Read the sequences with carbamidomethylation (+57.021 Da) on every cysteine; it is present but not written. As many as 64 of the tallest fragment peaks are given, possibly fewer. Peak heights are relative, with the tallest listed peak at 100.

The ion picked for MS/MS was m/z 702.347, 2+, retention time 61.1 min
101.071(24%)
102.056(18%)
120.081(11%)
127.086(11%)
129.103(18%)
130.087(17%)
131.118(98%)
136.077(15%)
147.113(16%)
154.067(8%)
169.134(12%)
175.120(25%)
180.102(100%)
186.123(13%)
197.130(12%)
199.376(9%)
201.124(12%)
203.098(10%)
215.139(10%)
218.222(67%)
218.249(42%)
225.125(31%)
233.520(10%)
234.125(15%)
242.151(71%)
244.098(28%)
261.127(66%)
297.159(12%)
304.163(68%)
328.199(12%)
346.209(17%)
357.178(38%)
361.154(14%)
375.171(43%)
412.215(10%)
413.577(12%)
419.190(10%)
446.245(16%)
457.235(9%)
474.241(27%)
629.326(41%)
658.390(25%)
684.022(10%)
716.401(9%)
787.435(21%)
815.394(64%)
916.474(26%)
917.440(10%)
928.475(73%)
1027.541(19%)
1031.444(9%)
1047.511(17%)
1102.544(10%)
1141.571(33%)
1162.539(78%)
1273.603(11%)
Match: LQDMEEALQQAK
Estimated confidence: very high
Modifications: none
Molecular formula: C58H98N16O22S
Monoisotopic mass: 1402.6762 Da
Intensity explained: 29%
Cleavages seen: 7 of 11
From protein: Keratin, type II cytoskeletal 1b (Krt77, Q6IFZ6)
Location: 431-442
Measured neutral mass: 1402.679 Da
Labelled peaks:
  101.071 Imm-Q
  102.056 Imm-E
  129.103 y1-H2O
  130.087 y1-NH3
  147.113 y1
  201.124 y2-NH3
  225.125 b2-NH3
  242.151 b2
  328.199 y3-H2O
  346.209 y3
  357.178 b3
  658.390 y6
  787.435 y7
  916.474 y8
  1047.511 y9
  1162.539 y10
Further peaks fit a co-eluting peptide: IM[Oxidation]NVIGEPIDER/2 at m/z 701.36, with y1 175.120, b2 261.127, y2 304.163, b3 375.171, y3 419.190, b4 474.241, y5 629.326, y7 815.394, y8 928.475, y9 1027.541

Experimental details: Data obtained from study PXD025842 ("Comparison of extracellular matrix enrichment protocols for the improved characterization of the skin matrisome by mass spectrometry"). The sample analysed here came from Mus musculus. Recorded for this sample: material: back skin; extract: enzymatic decellularization (phospholipase A2). For digestion, trypsin was used. Instrument of acquisition: Q Exactive HF.